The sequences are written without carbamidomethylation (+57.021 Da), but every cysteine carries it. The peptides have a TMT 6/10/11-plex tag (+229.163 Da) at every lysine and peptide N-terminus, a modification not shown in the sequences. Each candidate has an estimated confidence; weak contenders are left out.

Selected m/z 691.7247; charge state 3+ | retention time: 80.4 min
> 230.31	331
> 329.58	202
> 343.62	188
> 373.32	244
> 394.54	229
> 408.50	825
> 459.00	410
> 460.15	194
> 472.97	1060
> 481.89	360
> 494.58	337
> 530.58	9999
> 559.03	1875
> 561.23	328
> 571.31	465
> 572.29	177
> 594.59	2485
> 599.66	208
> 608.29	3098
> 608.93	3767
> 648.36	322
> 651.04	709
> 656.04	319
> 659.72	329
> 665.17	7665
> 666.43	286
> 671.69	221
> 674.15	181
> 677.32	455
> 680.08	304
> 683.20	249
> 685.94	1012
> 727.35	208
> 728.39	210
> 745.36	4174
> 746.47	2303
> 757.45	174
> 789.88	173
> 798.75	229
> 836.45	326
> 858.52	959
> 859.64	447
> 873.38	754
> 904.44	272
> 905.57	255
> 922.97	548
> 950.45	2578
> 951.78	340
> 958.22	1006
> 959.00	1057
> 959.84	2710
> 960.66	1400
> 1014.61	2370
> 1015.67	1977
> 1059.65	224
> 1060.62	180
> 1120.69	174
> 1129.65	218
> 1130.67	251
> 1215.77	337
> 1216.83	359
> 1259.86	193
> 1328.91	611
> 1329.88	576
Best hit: VKEEDGVIPSTGIDR (prob. 99%)
Chemical formula: C84[13C]8H155N21[15N]2O30; Matched intensity: 62%; Cleavages seen: 9 of 14; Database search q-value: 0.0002; Source protein: Coatomer subunit gamma (PAPYR_2264, A0ABQ8UPY7); Residues: 86-100; Species: Paratrimastix pyriformis; Observed mass: 2072.152 Da
Peaks accounted for: b5²⁺ 530.58, b8²⁺ 665.17, y7 745.36, b7²⁺ 608.29, b14²⁺ 950.45, y10 1014.61, y7 M+1 746.47, b6²⁺ 559.03, b4²⁺ 472.97, y8 858.52, b3²⁺ 408.50, b8 1328.91, b8 M+1 1329.88, y8 M+1 859.64, b7 1215.77, y5 561.23, y6 648.36, b8-H2O²⁺ 656.04, y7²⁺ 373.32, b5 1059.65, y11 1129.65, y7-NH3 728.39, b5 M+1 1060.62

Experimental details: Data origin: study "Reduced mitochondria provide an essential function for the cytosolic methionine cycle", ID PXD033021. The sample comes from Paratrimastix pyriformis. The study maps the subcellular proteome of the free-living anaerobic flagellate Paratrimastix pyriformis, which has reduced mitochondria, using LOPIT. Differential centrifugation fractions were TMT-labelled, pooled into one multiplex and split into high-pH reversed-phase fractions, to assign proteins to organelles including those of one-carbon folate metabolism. The proteins had been digested by trypsin. Instrument: Orbitrap Fusion, CID. Fragment masses are of low resolution, good to about 0.5 m/z.